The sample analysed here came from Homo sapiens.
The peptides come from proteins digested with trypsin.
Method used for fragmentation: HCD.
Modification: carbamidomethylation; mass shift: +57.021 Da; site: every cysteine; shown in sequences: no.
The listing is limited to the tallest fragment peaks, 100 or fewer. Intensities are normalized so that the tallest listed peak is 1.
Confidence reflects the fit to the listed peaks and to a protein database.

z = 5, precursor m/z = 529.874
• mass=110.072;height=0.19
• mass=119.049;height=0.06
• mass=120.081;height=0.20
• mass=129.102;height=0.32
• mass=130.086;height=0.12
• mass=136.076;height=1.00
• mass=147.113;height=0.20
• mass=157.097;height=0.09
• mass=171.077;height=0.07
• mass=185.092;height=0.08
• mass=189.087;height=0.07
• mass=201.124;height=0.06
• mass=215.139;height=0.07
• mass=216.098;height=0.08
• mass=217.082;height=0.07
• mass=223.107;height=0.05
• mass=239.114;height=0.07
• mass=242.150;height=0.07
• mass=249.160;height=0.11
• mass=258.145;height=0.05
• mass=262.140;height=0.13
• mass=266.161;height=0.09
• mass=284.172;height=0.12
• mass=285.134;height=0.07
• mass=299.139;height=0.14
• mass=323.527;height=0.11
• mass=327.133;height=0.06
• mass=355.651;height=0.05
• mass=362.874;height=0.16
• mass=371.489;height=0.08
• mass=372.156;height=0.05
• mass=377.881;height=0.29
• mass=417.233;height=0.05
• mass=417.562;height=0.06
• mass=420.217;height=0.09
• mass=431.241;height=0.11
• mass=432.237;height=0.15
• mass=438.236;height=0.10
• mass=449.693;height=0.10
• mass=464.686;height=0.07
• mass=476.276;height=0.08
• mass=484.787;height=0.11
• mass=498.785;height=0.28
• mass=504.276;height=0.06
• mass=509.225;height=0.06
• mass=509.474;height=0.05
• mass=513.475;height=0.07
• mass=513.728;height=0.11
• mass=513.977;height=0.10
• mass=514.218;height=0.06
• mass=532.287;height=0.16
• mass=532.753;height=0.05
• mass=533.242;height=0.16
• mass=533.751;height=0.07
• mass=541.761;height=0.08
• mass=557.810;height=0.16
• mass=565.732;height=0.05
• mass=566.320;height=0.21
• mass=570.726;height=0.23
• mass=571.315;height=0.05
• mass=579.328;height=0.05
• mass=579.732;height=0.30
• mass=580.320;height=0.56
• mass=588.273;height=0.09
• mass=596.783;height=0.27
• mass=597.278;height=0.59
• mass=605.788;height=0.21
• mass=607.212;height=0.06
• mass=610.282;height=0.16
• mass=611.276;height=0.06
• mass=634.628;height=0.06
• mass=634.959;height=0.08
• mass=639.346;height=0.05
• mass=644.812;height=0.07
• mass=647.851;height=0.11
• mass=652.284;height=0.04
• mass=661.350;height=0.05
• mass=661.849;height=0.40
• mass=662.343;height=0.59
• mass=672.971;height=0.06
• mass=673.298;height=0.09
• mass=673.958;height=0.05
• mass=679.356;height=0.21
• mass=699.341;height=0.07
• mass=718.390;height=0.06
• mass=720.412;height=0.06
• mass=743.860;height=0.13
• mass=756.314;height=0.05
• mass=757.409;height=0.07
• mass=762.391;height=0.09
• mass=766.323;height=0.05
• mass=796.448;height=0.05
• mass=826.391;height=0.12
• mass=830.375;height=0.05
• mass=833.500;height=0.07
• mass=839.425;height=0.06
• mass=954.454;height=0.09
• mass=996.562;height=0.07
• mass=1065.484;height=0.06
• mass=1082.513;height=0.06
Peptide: RKYGKSLYYYIQQDTKGDYQK
How sure: 0.99
Also possible: none close
Formula: C121H181N31O36
Share of listed intensity explained: 48%
Precursor neutral mass: 2644.334 Da
Order taken from the database: R1-S6, T15-K16, G17-D18, Y19-Q20
Peak labels:
129.102	y1-18
130.086	y1-17
136.076	Y immonium
147.113	y1
189.087	int DT-28
201.124	int SL
217.082	int DT
242.150	int IQ
258.145	y2-17
299.139	int YY-28
327.133	int YY
420.217	y7(2+)
431.241	b3-17
438.236	y3
498.785	b8(2+)
532.753	y9-18(2+)
533.242	y9-17(2+)
541.761	y9(2+)
571.315	b9-18(2+)
580.320	b9(2+)
596.783	y10-18(2+)
597.278	y10-17(2+)
605.788	y10(2+)
610.282	y5
661.849	b10(2+)
679.356	b16(3+)
718.390	b11(2+)
720.412	b6
743.860	y12(2+)
833.500	b7
839.425	y7
954.454	y8
996.562	b8
1065.484	y9-17
1082.513	y9